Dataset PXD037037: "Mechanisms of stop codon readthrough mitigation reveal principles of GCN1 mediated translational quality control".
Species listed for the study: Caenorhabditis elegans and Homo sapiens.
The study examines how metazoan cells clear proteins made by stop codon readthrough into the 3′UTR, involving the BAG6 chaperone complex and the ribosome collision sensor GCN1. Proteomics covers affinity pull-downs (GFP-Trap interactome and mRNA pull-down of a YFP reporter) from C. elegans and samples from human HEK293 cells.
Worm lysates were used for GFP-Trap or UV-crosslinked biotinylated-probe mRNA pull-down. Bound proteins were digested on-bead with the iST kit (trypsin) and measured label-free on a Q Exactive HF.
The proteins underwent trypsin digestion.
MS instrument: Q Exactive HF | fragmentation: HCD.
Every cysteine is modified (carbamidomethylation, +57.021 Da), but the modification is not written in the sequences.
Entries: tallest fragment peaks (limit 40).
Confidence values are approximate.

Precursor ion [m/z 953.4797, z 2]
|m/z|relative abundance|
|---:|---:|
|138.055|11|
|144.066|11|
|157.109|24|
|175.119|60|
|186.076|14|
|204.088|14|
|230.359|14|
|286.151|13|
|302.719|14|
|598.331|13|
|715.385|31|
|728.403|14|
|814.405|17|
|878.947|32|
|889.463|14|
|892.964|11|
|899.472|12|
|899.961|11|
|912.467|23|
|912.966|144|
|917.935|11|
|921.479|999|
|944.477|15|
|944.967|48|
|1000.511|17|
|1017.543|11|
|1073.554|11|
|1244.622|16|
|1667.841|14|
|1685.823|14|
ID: RQLAESESVTM[+15.9949]QNLQR
Confidence: 90%
Monoisotopic mass: 1904.9374 Da | Share of listed intensity explained: 75% | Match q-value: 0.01 | Protein: Paramyosin (unc-15, P10567) | Protein positions: 808-823 | Species: Caenorhabditis elegans | Precursor neutral mass: 1904.945 Da
Assigned peaks:
mz,ion
157.109,y1-H2O
175.119,y1
286.151,y2-NH3
598.331,b5
814.405,b7
921.479,p-CH4SO++
944.477,p-H2O++
944.967,p-NH3++
1000.511,b9
1244.622,y11-CH4SO
1667.841,b15-CH4SO